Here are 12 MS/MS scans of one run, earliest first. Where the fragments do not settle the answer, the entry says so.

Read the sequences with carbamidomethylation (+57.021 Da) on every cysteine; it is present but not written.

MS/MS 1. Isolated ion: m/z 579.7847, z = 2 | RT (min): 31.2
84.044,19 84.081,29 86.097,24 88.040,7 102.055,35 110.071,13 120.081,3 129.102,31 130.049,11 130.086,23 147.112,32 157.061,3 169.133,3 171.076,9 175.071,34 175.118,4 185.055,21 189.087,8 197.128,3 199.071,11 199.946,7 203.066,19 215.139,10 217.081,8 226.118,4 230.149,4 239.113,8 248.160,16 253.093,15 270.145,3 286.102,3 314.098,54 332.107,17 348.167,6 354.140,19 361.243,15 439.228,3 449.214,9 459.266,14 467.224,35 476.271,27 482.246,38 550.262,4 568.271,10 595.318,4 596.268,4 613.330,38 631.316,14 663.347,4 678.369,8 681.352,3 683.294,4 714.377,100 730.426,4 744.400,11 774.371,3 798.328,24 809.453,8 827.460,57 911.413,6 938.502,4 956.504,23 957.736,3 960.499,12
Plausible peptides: {"DSELTHDLTK": 0.99}
Modifications: none; Molecular formula: C48H79N13O20; Organism: Schistosoma mansoni
Annotation:
714.38 y6
827.46 y7
314.10 b3-H2O
613.33 y5
467.22 int(LTHD)
102.06 E immonium
175.07 a2
147.11 y1
129.10 y1-H2O
84.08 K-NH3 immonium
476.27 y4
86.10 L/I immonium
798.33 b7
130.09 y1-NH3
956.50 y8
185.06 b2-H2O
354.14 int(THD)
84.04 E-H2O immonium
203.07 b2
332.11 b3
248.16 y2
253.09 int(HD)
361.24 y3
110.07 H immonium
199.07 int(SE-H2O)
215.14 int(LT)
239.11 int(TH)
809.45 y7-H2O
217.08 int(SE)
189.09 int(SE-CO)
88.04 a1
911.41 b8
595.32 y5-H2O
230.15 y2-H2O
683.29 b6
197.13 int(LT-H2O)

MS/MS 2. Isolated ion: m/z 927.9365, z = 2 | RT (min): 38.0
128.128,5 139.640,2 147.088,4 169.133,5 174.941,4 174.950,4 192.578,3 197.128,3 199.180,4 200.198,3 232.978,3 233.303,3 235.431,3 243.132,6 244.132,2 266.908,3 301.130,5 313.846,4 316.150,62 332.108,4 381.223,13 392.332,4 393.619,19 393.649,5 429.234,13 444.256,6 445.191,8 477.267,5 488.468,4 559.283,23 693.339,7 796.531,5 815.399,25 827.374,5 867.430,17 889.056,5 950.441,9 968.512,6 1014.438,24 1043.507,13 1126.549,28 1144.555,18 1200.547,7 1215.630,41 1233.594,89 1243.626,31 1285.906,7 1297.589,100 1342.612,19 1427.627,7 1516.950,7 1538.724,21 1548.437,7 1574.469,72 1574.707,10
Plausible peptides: {"SDIIEPSVSSM[+15.9949]SETQTK": 0.90}
Modifications: oxidation on M11; Molecular formula: C75H127N19O33S; Organism: Schistosoma mansoni
Annotation:
1297.59 y12
1233.59 y12-CH4SO
316.15 b3
1014.44 y9
429.23 b4
950.44 y9-CH4SO
1200.55 y11
693.34 y6
477.27 y4
Looks chimeric with: RSTVDQQIDTVPVSSSDVGAQTEPHK [z=3] - y3 381.22, b4 444.26, b5 559.28, b7 815.40, y8 867.43, b9 1043.51, b10 1144.56, b11 1243.63, y13 1342.61

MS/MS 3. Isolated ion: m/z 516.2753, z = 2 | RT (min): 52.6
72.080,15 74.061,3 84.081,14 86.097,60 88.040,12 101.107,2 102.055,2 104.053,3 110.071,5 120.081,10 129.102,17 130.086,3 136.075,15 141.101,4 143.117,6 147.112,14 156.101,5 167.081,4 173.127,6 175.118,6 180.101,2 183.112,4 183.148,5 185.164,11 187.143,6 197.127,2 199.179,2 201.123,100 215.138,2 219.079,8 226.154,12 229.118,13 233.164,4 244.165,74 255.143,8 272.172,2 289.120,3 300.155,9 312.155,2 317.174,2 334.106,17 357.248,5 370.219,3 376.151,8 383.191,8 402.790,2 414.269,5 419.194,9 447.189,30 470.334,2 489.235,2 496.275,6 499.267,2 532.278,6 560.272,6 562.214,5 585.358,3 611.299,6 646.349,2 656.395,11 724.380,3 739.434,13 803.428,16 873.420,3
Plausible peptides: {"DIM[+15.9949]ADLIPK": 0.99}
Modifications: oxidation on M3; Molecular formula: C45H78N10O15S; Organism: Schistosoma mansoni
Annotation:
201.12 a2
244.17 y2
86.10 L/I immonium
447.19 b4
129.10 y1-H2O
334.11 int(M[+15.9949]AD)
803.43 y7
147.11 y1
84.08 K-NH3 immonium
229.12 b2
739.43 y7-CH4SO
88.04 a1
226.15 y2-H2O
656.40 y6
300.16 int(ADL)
419.19 a4
376.15 b3
219.08 int(M[+15.9949]A)
383.19 b4-CH4SO
611.30 b6-CH4SO
562.21 b5
357.25 y3
585.36 y5
130.09 y1-NH3
724.38 b7-CH4SO
104.05 M immonium
312.16 b3-CH4SO
470.33 y4
101.11 K immonium

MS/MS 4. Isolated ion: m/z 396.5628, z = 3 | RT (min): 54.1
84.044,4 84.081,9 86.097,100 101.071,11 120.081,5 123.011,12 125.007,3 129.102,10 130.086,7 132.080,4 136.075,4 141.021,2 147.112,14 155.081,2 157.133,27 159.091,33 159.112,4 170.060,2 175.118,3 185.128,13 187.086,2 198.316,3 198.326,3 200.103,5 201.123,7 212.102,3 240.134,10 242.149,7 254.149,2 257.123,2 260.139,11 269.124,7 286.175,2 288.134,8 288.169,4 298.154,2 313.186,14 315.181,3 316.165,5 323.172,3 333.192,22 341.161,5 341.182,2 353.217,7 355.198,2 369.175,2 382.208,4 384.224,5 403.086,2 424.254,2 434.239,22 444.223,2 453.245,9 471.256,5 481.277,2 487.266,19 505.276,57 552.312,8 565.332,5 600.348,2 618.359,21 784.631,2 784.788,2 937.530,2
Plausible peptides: {"ALQASVLATWK": 0.99}
Modifications: none; Molecular formula: C55H90N14O15; Organism: Schistosoma mansoni
Annotation:
86.10 L/I immonium
505.28 y4
159.09 W immonium
157.13 a2
333.19 y2
434.24 y3
618.36 y5
487.27 y4-H2O
313.19 b3
147.11 y1
185.13 b2
260.14 int(TW-CO)
101.07 Q immonium
129.10 y1-H2O
84.08 K-NH3 immonium
453.25 b5-H2O
552.31 b6-H2O
288.13 int(TW)
242.15 int(LQ)
130.09 y1-NH3
200.10 int(QA)
471.26 b5
384.22 b4
316.17 y2-NH3
84.04 Q-NH3 immonium
315.18 y2-H2O
600.35 y5-H2O
286.18 int(LAT)

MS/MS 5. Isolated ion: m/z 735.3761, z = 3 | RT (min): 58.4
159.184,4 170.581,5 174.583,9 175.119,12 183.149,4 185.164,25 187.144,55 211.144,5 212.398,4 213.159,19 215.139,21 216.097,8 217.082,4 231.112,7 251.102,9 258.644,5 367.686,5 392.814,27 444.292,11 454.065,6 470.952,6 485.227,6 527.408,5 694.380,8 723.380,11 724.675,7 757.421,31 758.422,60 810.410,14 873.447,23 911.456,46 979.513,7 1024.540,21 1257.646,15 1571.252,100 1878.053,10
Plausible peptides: {"TLTNLEEHEILTSSGLYQR": 0.90}
Modifications: none; Molecular formula: C95H154N26O34
Annotation:
187.14 a2
911.46 y8
215.14 b2
1024.54 y9
810.41 y7
175.12 y1
723.38 y6

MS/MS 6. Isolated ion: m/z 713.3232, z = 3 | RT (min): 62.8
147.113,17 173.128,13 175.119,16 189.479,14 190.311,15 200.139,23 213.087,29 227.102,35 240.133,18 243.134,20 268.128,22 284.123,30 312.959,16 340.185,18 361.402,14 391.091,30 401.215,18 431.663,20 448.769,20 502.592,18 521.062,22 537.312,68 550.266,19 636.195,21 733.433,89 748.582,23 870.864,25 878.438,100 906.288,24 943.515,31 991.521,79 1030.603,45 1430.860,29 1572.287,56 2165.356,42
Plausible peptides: {"CDDMTPEGAAVISLQMGTNK": 0.90}
Modifications: only the fixed ones; Molecular formula: C86H144N24O33S3; Organism: Schistosoma mansoni
Annotation:
878.44 y8
991.52 y9
391.09 b3
284.12 int(PEG)
906.29 b8
550.27 y5
401.22 y4-H2O
147.11 y1

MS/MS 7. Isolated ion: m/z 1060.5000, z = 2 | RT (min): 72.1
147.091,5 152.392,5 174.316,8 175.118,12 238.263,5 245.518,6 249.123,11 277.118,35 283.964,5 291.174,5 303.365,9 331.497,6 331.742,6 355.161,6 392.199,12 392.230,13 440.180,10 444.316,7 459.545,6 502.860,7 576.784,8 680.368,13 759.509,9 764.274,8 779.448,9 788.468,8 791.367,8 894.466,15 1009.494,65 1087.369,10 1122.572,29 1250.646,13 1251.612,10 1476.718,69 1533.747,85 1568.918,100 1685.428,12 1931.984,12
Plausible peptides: {"FEYFGPEQIDDVTLQYR": 0.99}
Modifications: none; Molecular formula: C98H138N22O31
Annotation:
1533.75 y13
1476.72 y12
1009.49 y8
277.12 b2
1122.57 y9
894.47 y7
1250.65 y10
680.37 y5
175.12 y1
249.12 a2
440.18 b3
779.45 y6
355.16 int(PEQ)

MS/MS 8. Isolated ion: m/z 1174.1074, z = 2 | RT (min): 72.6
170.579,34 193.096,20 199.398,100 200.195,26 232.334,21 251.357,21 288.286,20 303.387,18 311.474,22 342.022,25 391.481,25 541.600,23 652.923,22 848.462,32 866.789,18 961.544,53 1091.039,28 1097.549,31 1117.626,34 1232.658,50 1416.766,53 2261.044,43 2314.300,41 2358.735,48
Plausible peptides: {"SVDETTQGLALDGVLFQNQALK": 0.60, "something unlisted": 0.40}
Annotation:
1416.77 y13
961.54 y8
1232.66 y11
1117.63 y10
848.46 y7
1097.55 b11-H2O

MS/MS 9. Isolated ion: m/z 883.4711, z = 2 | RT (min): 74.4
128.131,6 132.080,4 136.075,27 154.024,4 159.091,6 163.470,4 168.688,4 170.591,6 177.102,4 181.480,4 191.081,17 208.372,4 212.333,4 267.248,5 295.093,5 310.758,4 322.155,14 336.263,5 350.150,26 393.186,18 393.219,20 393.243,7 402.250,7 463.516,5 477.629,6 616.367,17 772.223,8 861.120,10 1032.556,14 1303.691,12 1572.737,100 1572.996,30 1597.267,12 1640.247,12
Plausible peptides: {"YWLGTIIDTSPSALTK": 0.90}
Modifications: none; Molecular formula: C82H128N18O25; Organism: Schistosoma mansoni
Annotation:
136.08 Y immonium
350.15 b2
616.37 y6
1032.56 y10
322.16 a2
1303.69 y13
159.09 W immonium

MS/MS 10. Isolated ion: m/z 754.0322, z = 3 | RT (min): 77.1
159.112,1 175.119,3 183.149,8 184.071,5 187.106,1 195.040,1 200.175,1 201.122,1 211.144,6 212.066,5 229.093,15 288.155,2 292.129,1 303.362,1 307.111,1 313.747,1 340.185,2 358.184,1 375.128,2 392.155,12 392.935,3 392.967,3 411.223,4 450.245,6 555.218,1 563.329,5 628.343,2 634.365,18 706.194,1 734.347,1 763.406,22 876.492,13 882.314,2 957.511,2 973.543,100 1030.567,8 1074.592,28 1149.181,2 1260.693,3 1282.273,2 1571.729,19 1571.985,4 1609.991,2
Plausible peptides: {"NNYYGADTTSVTPLEALFQR": 0.99}
Modifications: none; Molecular formula: C100H150N26O34; Organism: Schistosoma mansoni
Annotation:
973.54 y8
1074.59 y9
763.41 y6
634.37 y5
229.09 b2
876.49 y7
392.16 b3
183.15 int(PL-CO)
450.25 y3
211.14 int(PL)
212.07 b2-NH3
563.33 y4
411.22 int(PLEA)
175.12 y1
1260.69 y11
340.19 int(PLE)
375.13 b3-NH3
288.16 int(TSV)
187.11 int(SV)
555.22 b4
201.12 int(VT)
159.11 int(SV-CO)
292.13 int(YGA)

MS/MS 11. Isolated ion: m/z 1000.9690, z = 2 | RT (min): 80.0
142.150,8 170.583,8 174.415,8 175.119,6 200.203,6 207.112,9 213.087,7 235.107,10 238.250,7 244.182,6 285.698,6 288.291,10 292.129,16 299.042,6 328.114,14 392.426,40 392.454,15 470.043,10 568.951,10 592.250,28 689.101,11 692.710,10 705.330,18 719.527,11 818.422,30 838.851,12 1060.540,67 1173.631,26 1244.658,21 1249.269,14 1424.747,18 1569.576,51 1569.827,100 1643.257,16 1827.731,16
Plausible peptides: {"ANPDDPM[+15.9949]ALLELIGACER": 0.90}
Modifications: oxidation on M7; Molecular formula: C83H137N23O30S2
Annotation:
1060.54 y9
818.42 y7
592.25 y5
1173.63 y10
1244.66 y11
1424.75 y13-CH4SO
705.33 y6
328.11 int(PDD)
175.12 y1

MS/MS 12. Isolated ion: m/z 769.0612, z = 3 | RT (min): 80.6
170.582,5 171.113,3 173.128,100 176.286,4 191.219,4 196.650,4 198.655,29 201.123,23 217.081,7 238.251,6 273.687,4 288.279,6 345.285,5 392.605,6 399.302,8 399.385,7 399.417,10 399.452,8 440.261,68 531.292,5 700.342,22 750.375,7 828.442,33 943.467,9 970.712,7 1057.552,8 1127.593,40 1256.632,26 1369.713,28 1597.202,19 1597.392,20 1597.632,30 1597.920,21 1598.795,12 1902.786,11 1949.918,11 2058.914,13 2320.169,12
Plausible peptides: {"TVTDTGFTLLEALDKMEPPAR": 0.90}
Modifications: none; Molecular formula: C101H165N25O34S
Annotation:
173.13 a2
440.26 y4
1127.59 y10
828.44 y7
1369.71 y12
1256.63 y11
201.12 b2
700.34 y6
943.47 y8
217.08 int(TD)

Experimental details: The biological material was derived from Schistosoma mansoni. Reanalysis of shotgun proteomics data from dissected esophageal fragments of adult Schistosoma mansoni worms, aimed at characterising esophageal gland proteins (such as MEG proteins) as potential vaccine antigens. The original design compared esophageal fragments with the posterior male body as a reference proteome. Sample details: material: esophageal fragment of adult worm; time: adult, 45 days after mouse infection. The protease here was trypsin. Instrument | Q Exactive HF.